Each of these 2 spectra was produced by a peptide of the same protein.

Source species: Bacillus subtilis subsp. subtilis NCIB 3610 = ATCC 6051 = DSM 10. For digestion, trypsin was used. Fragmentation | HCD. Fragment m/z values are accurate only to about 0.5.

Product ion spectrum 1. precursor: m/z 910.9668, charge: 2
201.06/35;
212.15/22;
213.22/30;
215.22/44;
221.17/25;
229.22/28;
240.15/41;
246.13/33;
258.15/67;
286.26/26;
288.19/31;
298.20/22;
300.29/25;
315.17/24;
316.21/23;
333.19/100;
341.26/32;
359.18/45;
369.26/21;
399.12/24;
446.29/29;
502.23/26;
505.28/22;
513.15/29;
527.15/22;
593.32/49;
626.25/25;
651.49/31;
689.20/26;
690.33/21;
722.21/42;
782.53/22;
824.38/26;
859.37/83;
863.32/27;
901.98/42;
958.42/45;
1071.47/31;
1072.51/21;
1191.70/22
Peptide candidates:
#1 VGTFDTELVHEFLWK (99%)
Fragment annotation:
y2 +WK: 333.19
y3 +L: 446.29
y4 +F: 593.32
y5 +E: 722.21
y6 +H: 859.37
y7 +V: 958.42
y8 +L: 1071.47
y10++ +TE: 651.49
y12++ +FD: 782.53
b3 +VGT: 258.15
b8: 863.32
y2-H2O: 315.17
b3-H2O: 240.15
b5-H2O: 502.23
p-H2O++: 901.98
y8 iso1: 1072.51

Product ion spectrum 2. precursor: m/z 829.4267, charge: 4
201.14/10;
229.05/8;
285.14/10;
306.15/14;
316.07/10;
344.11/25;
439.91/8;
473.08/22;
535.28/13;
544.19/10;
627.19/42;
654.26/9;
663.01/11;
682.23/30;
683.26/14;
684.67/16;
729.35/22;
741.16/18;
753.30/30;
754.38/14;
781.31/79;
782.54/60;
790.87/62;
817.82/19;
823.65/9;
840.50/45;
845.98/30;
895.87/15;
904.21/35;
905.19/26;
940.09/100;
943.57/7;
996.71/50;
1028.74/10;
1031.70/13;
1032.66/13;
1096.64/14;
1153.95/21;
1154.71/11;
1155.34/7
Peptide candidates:
#1 RYGSAFVPMDEALAQVVIDLSNRPHLEMR (99%)
Fragment annotation:
y2 +MR: 306.15
y12++: 741.16
y13++ +V: 790.87
y15++ +QV: 904.21
y18++ +ALA: 1031.70
y20++ +DE: 1153.95
b5: 535.28
b6 +F: 682.23
b7 +V: 781.31
b8++ +P: 439.91
b12++: 663.01
b6 iso1: 683.26

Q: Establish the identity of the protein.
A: Imidazoleglycerol-phosphate dehydratase (hisB, O34683).

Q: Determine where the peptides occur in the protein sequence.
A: RYGSAFVPMDEALAQVVIDLSNRPHLEMR (90-118), VGTFDTELVHEFLWK (126-140).

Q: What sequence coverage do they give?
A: Residues covered: 44; residues in the protein: 194; coverage: 23%.